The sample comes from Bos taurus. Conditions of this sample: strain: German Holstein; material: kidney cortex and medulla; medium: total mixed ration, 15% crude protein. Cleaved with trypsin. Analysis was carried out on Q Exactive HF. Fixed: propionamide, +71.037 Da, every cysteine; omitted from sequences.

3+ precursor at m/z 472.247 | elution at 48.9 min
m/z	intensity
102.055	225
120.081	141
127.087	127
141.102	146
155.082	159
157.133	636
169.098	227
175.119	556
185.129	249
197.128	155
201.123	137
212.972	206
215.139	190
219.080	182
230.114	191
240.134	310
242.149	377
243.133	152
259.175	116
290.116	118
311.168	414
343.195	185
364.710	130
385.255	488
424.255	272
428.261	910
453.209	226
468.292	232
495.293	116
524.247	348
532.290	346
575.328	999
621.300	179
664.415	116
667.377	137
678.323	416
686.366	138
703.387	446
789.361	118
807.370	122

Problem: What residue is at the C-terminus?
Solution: Arginine [R].

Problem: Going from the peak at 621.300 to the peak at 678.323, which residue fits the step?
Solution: Observed 57.023, residue mass 57.021, matched to glycine (G).

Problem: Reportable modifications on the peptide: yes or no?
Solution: Yes, the peptide has deamidation on N13.

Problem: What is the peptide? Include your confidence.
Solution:
#1 ALPAAAIEGPAYN[Deamidated]R: 0.98

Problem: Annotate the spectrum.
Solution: 102.055: imm. E | 157.133: a2+ | 175.119: y1+ | 185.129: b2+ | 240.134: internal-PAA | 424.255: b5+ | 453.209: y3+ | 495.293: b6+ | 524.247: y4+ | 621.300: y5+ | 678.323: y6+ | 807.370: y7+

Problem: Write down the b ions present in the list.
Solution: b2, b5 and b6.

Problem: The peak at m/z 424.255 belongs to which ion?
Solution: Identity of m/z 424.255: b5+ - the first 5 residues (ALPAA), charge 1+.

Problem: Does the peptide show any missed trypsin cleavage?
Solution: There are none.

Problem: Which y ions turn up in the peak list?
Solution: y1, y3, y4, y5, y6 and y7.